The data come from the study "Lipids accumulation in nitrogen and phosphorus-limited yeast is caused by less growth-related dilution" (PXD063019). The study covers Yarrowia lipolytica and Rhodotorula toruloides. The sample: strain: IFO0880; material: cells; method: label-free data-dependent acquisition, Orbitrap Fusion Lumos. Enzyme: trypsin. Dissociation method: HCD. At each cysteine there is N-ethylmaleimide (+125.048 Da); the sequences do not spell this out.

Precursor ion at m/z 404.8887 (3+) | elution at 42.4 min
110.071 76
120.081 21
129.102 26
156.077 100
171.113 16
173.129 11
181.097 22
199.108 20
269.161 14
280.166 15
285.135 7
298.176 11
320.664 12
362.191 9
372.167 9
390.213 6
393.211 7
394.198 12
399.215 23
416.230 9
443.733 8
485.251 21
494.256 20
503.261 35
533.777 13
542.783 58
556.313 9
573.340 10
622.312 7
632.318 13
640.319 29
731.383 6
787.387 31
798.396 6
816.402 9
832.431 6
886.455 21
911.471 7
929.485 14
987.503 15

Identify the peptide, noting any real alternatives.
KPTVFHSFLH (0.99)

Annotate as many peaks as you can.
156.077 -> y1, 110.071 -> immonium H, 542.783 -> y9²⁺, 503.261 -> y4, 787.387 -> y6, 640.319 -> y5, 399.215 -> b7²⁺, 181.097 -> internal PT-H2O, 120.081 -> immonium F, 886.455 -> y7, 485.251 -> y4-H2O, 199.108 -> internal PT, 494.256 -> y8²⁺, 171.113 -> internal PT-CO, 280.166 -> internal PTV-H2O, 987.503 -> y8, 269.161 -> y2, 533.777 -> y9-H2O²⁺, 394.198 -> y6²⁺, 320.664 -> y5²⁺, 298.176 -> internal PTV, 573.340 -> b5, 362.191 -> y9³⁺, 372.167 -> internal FHS, 416.230 -> y3, 556.313 -> b5-NH3, 443.733 -> y7²⁺, 285.135 -> internal FH, 622.312 -> y5-H2O, 390.213 -> b7-H2O²⁺